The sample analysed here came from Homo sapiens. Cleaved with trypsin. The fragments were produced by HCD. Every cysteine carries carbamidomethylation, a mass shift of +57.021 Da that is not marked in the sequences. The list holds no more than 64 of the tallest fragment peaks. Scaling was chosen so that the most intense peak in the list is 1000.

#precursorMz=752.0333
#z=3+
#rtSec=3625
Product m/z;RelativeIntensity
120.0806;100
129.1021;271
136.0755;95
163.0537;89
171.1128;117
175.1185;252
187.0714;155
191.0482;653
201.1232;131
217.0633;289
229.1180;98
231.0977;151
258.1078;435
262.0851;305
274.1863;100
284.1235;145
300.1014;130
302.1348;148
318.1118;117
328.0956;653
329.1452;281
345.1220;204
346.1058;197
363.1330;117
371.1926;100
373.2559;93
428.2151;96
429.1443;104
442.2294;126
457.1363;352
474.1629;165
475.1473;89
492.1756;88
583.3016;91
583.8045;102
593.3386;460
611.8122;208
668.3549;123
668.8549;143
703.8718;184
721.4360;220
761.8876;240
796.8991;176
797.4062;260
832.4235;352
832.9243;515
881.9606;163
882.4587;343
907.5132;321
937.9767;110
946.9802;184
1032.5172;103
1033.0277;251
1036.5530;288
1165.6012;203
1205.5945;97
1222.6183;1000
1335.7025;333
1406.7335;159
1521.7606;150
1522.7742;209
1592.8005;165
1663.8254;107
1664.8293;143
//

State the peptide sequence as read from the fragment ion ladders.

Precursor m/z 752.0333 at 3+ works out to 2253.078 Da neutral mass.

Here is the y series, read from the C-terminus and starting from water plus a proton (19.018):
y1 175.1185: +156.1007 = R
y2 274.1863: +99.0678 = V
y3 373.2559: +99.0696 = V
y5 593.3386: +220.0827 = possibly G + Y
y6 721.4360: +128.0974 = K
y7 907.5132: +186.0772 = W
y8 1036.5530: +129.0398 = E
y9 1165.6012: +129.0482 = E
y10 1222.6183: +57.0171 = G
y11 1335.7025: +113.0842 = L/I
y12 1406.7335: +71.0310 = A
y13 1521.7606: +115.0271 = D
y14 1592.8005: +71.0399 = A
y15 1663.8254: +71.0249 = A
Beyond the last y ion, up to the whole peptide (MH+): 590.26 = a gap that this step does not resolve

Reading from the N-terminal end, the b series starts at a proton (1.007):
b1 191.0482: +190.0409 = M(+15.99) with the terminal +43.01
b2 262.0851: +71.0369 = A
b3 363.1330: +101.0479 = T
b4 492.1756: +129.0426 = E

From b 492.1756, y 1663.8254 and the neutral mass: 99.09 = V

Sequence with mass gaps: [Carbamyl]-M[Oxidation]ATEVAADALGEEWK<gap 220.0827>VVR. Leu and Ile weigh the same, so both are written L.

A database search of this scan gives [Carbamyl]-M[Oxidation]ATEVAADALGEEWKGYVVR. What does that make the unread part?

GY accounts for the 220.0827 gap (calc. 220.085).
Whole peptide: calculated 2253.074 Da, measured 2253.078.

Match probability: 0.99
Fragment ions:
imm. Y	136.08
a(1)	163.05
VA internal	171.11
y(1)	175.12
AD internal	187.07
b(1)	191.05
EV-CO internal	201.12
EV internal	229.12
TE internal	231.10
AAD internal	258.11
b(2)	262.09
y(2)	274.19
ATE-H2O internal	284.12
ATE internal	302.13
AADA internal	329.15
b(3)-H2O	345.12
b(3)	363.13
EVAA internal	371.19
y(3)	373.26
b(4)-H2O	474.16
b(4)	492.18
y(9)^2	583.30
y(9)^2 M+1	583.80
y(5)	593.34
y(10)^2	611.81
y(11)^2	668.35
y(11)^2 M+1	668.85
y(12)^2	703.87
y(6)	721.44
y(14)^2	796.90
y(14)^2 M+1	797.41
y(15)^2	832.42
y(15)^2 M+1	832.92
y(16)^2	881.96
y(16)^2 M+1	882.46
y(7)	907.51
y(19)^2	1032.52
y(19)^2 M+1	1033.03
y(8)	1036.55
y(9)	1165.60
y(10)-NH3	1205.59
y(10)	1222.62
y(11)	1335.70
y(12)	1406.73
y(13)	1521.76
y(13) M+1	1522.77
y(14)	1592.80
y(15)	1663.83
y(15) M+1	1664.83